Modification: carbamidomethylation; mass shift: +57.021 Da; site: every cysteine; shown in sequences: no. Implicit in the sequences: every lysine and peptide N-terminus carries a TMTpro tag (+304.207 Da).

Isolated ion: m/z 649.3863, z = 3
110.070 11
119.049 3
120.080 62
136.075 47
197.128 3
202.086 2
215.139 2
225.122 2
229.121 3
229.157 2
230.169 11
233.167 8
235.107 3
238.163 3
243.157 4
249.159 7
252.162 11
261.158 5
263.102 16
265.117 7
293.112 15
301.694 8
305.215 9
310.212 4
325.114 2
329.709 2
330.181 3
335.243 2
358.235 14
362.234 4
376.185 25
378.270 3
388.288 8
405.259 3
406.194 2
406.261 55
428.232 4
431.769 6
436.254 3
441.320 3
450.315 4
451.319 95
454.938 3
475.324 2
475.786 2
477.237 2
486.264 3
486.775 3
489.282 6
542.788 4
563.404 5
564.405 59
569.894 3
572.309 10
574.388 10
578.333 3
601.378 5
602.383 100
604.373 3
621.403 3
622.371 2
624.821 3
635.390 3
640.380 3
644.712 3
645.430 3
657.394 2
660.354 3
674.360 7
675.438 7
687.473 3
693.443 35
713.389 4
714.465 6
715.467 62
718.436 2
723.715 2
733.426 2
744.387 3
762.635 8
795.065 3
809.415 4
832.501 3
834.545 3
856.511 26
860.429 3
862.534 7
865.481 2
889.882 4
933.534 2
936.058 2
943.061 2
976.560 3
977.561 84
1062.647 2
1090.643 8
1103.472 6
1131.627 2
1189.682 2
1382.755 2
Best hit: TPVLFDIYEIK
Certainty: very strong, 99%
PTMs: only the fixed ones
Elemental formula: C81[13C]14H150N14[15N]4O24
Theoretical neutral mass: 1945.1421 Da
Precursor error: -2.6 ppm
Intensity explained: 73%
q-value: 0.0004
Residues whose order the peaks leave open: P2-V3
Identified fragments: 120.08 F immonium; 136.08 Y immonium; 197.13 int PV; 235.11 int FD-CO; 261.16 int LF; 263.10 int FD; 265.12 int YE-CO; 293.11 int YE; 305.22 intact tag; 310.21 int PVL; 376.19 int LFD; 378.27 a1; 406.19 int IYE; 406.26 b1; 451.32 y1; 475.32 a2; 564.41 y2; 572.31 int PVLFD; 574.39 a3; 602.38 b3; 675.44 y3-H2O; 687.47 a4; 693.44 y3; 715.47 b4; 834.55 a5; 856.51 y4; 862.53 b5; 977.56 b6; 1062.65 a7; 1090.64 b7; 1382.76 b9

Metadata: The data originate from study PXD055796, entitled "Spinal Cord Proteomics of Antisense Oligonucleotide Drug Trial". The sample material stems from Homo sapiens. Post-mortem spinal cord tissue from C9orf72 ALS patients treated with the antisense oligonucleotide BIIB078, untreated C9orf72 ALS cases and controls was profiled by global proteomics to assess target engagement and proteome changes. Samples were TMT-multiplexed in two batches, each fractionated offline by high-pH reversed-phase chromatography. Recorded for this sample: run type: fraction series; material: spinal cord tissue; extract: high-pH reversed-phase peptide fraction; fraction: 23. Cleavage enzyme: trypsin. The spectra come from Orbitrap Astral, and fragmentation was by HCD.